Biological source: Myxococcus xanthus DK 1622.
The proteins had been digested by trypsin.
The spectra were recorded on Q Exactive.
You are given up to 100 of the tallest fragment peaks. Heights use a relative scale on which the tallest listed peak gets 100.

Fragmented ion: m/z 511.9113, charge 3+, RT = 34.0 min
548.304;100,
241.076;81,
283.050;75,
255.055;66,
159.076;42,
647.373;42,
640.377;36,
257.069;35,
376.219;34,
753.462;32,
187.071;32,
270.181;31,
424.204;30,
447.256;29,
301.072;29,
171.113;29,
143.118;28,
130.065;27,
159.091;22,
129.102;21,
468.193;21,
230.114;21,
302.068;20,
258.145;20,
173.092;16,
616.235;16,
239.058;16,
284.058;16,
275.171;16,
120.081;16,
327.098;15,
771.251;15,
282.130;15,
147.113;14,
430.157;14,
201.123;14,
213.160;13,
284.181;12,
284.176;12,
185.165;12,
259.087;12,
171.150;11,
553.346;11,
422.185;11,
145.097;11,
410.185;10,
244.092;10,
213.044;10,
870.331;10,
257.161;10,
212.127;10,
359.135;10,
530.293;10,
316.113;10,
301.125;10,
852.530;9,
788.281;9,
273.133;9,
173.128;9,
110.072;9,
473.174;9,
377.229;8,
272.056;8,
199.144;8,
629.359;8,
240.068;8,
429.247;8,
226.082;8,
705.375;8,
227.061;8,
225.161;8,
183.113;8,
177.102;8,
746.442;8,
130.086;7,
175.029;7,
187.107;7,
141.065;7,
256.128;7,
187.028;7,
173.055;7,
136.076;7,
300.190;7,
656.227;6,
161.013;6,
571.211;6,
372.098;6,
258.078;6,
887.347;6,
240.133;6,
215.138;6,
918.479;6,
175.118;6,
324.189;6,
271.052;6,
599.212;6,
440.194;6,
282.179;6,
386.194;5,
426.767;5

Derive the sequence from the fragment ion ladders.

The precursor m/z of 511.9113 at charge 3+ translates to a neutral mass of 1532.712 Da.

y series, C-terminal residue first, counted from water plus a proton (19.018):
y1 147.113: +128.095 = K
y2 275.171: +128.058 = Q
y3 376.219: +101.048 = T
y4 447.256: +71.037 = A
y5 548.304: +101.048 = T
y6 647.373: +99.069 = V
y7 746.442: +99.069 = V
Remaining mass between the last y ion and MH+: 787.28 = residues not identified by this step

b series (read from the N-terminus; start 1.007, a proton):
b 187.071: +186.064 = a gap consistent with W, or A + D, or E + G
b 316.113: +129.042 = E
b 430.157: +114.044 = N
b 616.235: +186.078 = W
b 788.281: +172.046 = a gap consistent with D + G
b 887.347: +99.066 = V

Result: <186.064>ENW<172.046>VVTATQK, incomplete where a mass is shown.

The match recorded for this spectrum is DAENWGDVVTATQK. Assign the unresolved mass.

DA weighs 186.064, for the gap of 186.064.
GD weighs 172.048, for the gap of 172.046.
The peptide's calculated mass is 1532.711 Da.

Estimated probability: 99%
Ion assignments: 147.113 y(1) +K, 275.171 y(2) +Q, 376.219 y(3) +T, 447.256 y(4) +A, 548.304 y(5) +T, 647.373 y(6) +V, 324.189 y(6) 2+, 746.442 y(7) +V, 187.071 b(2) +DA, 316.113 b(3) +E, 430.157 b(4) +N, 616.235 b(5) +W, 788.281 b(7) +GD, 887.347 b(8) +V, 129.102 y(1)-H2O, 130.086 y(1)-NH3, 257.161 y(2)-H2O, 258.145 y(2)-NH3, 429.247 y(4)-H2O, 530.293 y(5)-H2O, 629.359 y(6)-H2O, 599.212 b(5)-NH3, 656.227 b(6)-NH3, 771.251 b(7)-NH3, 870.331 b(8)-NH3, 159.076 a(2), 282.179 int. VVT-H2O, 300.190 int. VVT, 359.135 int. WGD, 473.174 int. NWGD, 159.091 imm W